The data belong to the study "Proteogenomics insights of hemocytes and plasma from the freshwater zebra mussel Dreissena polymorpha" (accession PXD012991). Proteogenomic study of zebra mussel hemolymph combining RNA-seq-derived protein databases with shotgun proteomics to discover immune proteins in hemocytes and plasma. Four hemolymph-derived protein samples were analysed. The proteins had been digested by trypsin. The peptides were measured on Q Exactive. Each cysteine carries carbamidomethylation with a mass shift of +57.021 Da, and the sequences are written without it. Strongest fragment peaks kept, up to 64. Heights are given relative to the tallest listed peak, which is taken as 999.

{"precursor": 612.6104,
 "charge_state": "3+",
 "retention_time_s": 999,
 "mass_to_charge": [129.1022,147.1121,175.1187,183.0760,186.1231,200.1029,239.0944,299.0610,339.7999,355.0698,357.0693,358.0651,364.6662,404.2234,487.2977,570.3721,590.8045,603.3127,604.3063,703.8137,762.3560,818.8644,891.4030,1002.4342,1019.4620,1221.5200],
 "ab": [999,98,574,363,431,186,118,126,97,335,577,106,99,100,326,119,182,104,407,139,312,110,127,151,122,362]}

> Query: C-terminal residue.
Arginine, written R.

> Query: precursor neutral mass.
A neutral mass of 1834.809 Da follows from (m/z − 1.00728) × 3.

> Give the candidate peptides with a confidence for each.
AQTEGKSDQECDAQIR
Reliability: 99%

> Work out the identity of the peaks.
y1 175.12, y4 487.30, y6 762.36, y7 891.40, y8 1019.46, y10 1221.52, y12++ 703.81, y14++ 818.86, b2 200.10, y8-NH3 1002.43, b2-NH3 183.08, int. GK 186.12